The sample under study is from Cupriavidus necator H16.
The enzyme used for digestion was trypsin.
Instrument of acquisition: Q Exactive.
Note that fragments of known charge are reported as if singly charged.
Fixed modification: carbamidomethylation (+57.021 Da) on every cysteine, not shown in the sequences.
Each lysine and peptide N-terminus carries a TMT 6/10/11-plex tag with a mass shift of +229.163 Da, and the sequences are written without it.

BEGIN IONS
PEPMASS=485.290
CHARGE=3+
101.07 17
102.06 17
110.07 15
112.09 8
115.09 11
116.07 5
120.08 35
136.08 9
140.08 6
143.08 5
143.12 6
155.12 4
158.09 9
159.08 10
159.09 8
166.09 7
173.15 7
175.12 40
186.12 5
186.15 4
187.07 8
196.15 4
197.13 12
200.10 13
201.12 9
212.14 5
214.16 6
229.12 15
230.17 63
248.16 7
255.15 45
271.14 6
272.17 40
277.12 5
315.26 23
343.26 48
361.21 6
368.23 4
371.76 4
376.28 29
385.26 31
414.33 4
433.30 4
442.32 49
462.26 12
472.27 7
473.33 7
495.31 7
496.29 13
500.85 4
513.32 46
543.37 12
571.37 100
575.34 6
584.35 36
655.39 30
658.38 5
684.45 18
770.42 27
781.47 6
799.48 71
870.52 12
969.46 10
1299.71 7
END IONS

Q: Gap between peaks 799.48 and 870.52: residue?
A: The step is 71.04; alanine (A) has residue mass 71.04 and matches it.

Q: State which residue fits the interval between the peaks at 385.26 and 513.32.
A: Spacing 128.06 -> glutamine (Q), residue mass 128.06.

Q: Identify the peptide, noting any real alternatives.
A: IVELDAAQLPR (firm, 99%)

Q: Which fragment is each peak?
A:
175.12 → y(1)
272.17 → y(2)
385.26 → y(3)
513.32 → y(4)
584.35 → y(5)
655.39 → y(6)
770.42 → y(7)
343.26 → b(1)
442.32 → b(2)
571.37 → b(3)
684.45 → b(4)
799.48 → b(5)
870.52 → b(6)
158.09 → y(1)-NH3
255.15 → y(2)-NH3
368.23 → y(3)-NH3
495.31 → y(4)-H2O
496.29 → y(4)-NH3
781.47 → b(5)-H2O
315.26 → a(1)
414.33 → a(2)
543.37 → a(3)
115.09 → int(AA-CO)
143.08 → int(AA)
159.08 → int(DA-CO)
187.07 → int(DA)
200.10 → int(AQ)
201.12 → int(VE-CO)
229.12 → int(VE)
271.14 → int(AAQ)
101.07 → Q immonium
102.06 → E immonium
112.09 → R-NH3 immonium
230.17 → cleaved tag

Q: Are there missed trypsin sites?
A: There are none.

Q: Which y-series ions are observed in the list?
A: y1, y2, y3, y4, y5, y6 and y7.